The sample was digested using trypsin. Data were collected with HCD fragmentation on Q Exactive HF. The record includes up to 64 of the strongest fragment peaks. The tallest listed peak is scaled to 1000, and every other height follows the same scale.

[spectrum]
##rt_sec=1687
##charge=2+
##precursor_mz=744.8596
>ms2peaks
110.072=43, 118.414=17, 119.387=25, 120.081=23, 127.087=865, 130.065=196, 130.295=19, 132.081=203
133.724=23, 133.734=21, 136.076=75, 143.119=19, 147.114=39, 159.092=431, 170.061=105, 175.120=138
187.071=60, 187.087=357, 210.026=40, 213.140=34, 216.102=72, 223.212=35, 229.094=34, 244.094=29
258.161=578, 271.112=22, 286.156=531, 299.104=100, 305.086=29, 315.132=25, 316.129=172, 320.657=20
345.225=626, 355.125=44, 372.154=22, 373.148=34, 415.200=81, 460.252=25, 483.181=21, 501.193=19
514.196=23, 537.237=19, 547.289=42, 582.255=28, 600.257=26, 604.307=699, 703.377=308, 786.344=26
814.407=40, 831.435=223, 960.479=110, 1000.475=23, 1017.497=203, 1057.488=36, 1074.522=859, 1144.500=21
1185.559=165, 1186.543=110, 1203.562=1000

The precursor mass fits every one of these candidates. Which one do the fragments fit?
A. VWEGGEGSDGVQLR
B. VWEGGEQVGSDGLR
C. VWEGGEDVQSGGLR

Final answer: B, VWEGGEQVGSDGLR.

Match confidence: confident, 99%
Annotation: 159.092 = imm W | 175.120 = y1 | 187.071 = internal EG | 244.094 = internal EGG | 258.161 = a2 | 286.156 = b2 | 315.132 = internal GEQ | 316.129 = internal WE | 345.225 = y3 | 372.154 = internal GGEQ | 415.200 = b3 | 460.252 = y4 | 547.289 = y5 | 604.307 = y6 | 703.377 = y7 | 786.344 = b7 | 814.407 = y8-NH3 | 831.435 = y8 | 960.479 = y9 | 1000.475 = y10-NH3 | 1017.497 = y10 | 1057.488 = y11-NH3 | 1074.522 = y11 | 1144.500 = b11 | 1185.559 = y12-H2O | 1186.543 = y12-NH3 | 1203.562 = y12